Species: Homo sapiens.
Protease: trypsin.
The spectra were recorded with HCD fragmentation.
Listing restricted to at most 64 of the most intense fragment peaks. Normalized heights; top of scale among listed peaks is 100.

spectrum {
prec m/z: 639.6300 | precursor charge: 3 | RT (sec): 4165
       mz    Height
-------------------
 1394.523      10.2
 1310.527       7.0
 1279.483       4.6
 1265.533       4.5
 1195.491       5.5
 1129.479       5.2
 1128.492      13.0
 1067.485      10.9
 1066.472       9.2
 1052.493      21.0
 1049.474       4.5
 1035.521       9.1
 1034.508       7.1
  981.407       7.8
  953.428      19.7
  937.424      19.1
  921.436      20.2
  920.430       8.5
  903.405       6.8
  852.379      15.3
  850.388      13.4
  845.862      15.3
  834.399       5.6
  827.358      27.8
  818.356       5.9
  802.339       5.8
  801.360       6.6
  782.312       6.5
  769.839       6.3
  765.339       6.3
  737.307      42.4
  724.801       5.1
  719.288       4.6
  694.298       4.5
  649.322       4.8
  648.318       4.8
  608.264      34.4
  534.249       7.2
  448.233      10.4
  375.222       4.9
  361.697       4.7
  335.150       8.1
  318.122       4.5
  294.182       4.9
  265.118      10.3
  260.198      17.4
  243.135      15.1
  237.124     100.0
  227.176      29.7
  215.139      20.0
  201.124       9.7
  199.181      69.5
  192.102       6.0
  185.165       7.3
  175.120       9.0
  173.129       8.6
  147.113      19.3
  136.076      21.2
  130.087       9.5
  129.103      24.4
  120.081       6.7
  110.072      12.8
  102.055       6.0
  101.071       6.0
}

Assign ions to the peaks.
175.120 y1 +R
335.150 y2 +C(+57.02)
448.233 y3 +L
608.264 y4 +C(+57.02)
737.307 y5 +E
850.388 y6 +L
937.424 y7 +S
1066.472 y8 +E
1195.491 y9 +E
1310.527 y10 +D
845.862 y13^2+ +KN(+0.98)H
227.176 b2 +LL
361.697 b6^2+
1067.485 b9 +EES
534.249 b9^2+
318.122 y2-NH3
719.288 y5-H2O
834.399 b7-NH3
1049.474 b9-H2O
199.181 a2
102.055 immonium E
110.072 immonium H

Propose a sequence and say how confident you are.
1. LLKN(+0.98)HDEESLEC(+57.02)LC(+57.02)R 90%

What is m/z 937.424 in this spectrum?
m/z 937.424: y7, the last 7 residues (SLECLCR), charge 1+.